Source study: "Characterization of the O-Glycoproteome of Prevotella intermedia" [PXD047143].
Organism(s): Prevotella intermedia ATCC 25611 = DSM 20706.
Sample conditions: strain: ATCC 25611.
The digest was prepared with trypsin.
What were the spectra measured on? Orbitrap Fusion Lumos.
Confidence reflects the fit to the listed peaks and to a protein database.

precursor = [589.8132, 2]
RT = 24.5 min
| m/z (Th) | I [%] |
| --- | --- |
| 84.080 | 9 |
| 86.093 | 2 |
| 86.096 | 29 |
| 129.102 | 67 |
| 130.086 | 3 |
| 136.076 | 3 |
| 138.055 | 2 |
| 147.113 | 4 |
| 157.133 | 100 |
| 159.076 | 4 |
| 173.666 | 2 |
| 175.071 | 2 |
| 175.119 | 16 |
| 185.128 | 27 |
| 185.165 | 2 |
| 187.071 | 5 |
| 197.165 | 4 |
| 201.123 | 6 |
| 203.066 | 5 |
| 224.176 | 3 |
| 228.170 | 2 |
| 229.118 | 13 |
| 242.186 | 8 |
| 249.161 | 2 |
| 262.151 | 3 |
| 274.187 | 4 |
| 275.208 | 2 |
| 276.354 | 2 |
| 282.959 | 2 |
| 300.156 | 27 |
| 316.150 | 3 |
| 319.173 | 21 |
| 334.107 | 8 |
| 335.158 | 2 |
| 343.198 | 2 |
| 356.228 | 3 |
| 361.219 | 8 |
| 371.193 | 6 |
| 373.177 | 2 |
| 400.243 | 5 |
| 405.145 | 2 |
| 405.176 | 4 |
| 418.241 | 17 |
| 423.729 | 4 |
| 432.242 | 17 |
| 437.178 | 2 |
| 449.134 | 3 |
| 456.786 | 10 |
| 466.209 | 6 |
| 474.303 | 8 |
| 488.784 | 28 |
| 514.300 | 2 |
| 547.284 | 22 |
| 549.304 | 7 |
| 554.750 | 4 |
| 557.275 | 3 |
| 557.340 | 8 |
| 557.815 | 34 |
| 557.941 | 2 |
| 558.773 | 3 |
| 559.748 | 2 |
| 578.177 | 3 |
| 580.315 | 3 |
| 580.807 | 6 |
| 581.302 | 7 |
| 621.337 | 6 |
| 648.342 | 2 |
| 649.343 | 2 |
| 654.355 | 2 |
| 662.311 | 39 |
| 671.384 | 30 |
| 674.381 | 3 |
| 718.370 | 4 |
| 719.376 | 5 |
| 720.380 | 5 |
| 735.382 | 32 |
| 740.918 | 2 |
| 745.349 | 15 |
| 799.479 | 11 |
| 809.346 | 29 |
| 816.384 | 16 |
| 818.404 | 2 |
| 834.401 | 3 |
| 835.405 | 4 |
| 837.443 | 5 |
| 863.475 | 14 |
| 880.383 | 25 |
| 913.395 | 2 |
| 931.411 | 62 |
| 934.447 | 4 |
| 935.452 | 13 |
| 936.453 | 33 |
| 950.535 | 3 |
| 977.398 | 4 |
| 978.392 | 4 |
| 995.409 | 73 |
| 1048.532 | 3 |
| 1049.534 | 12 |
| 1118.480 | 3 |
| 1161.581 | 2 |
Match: SDIKNM[Oxidation]ISVR
How sure: 99%
Competing matches: none
Modifications: oxidation on M6 | Elemental formula: C48H87N15O17S | Theoretical neutral mass: 1177.6125 Da | Precursor error: -0.6 ppm | Intensity explained: 27% | Backbone bonds with an ion: 8 of 9 | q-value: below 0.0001 | Precursor neutral mass: 1177.612 Da
Peak assignments:
- imm K-NH3, 84.080
- imm L/I, 86.096
- a2, 175.071
- y1, 175.119
- b2, 203.066
- y2, 274.187
- b3, 316.150
- y3, 361.219
- y7-CH4SO^2, 400.243
- y7-NH3^2, 423.729
- y7^2, 432.242
- y8-CH4SO^2, 456.786
- y4, 474.303
- y8^2, 488.784
- y5-CH4SO, 557.340
- precursor-CH4SO^2, 557.815
- precursor-H2O^2, 580.807
- precursor-NH3^2, 581.302
- y5, 621.337
- y6-CH4SO, 671.384
- y6, 735.382
- y7-CH4SO, 799.479
- b7, 818.404
- y7, 863.475
Further peaks fit a co-eluting peptide: AIDAM[Oxidation]DEVGSR [z=2] - b2 185.128, y2 262.151, b3 300.156, y3 319.173, b4 371.193, y4 418.241, y5 547.284, y6 662.311, y7 809.346, y8 880.383, y9 995.409